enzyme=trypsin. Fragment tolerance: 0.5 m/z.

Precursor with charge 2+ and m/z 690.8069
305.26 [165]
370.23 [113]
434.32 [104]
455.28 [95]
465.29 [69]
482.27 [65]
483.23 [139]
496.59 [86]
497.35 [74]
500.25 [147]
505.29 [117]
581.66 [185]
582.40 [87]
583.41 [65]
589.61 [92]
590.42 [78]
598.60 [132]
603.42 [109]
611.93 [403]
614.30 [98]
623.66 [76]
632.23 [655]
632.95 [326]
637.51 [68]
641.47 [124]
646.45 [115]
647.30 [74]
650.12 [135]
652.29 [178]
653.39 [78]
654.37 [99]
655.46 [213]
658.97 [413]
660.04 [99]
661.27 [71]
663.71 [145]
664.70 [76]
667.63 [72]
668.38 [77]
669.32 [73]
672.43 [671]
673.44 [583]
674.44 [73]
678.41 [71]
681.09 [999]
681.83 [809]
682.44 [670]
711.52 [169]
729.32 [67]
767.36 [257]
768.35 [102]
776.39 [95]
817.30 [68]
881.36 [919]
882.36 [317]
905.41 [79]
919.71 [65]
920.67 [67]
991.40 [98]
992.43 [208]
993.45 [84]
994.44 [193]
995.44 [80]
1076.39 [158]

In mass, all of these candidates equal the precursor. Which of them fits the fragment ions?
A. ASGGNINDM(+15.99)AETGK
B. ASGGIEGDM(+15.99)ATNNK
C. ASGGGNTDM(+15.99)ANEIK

A; ASGGNINDM(+15.99)AETGK.

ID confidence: 99%
Interpreted peaks: 881.36 = y(8); 681.83 = p-H2O++; 611.93 = y(12)++; 882.36 = y(8) isotope; 767.36 = y(7); 655.46 = y(13)++; 994.44 = y(9); 652.29 = y(6); 305.26 = y(3); 1076.39 = b(11); 500.25 = b(6); 483.23 = b(6)-NH3; 505.29 = y(5); 370.23 = b(5)-NH3; 434.32 = y(4); 768.35 = y(7) isotope; 614.30 = b(7); 995.44 = y(9) isotope; 653.39 = y(6) isotope; 729.32 = b(8); 482.27 = b(6)-H2O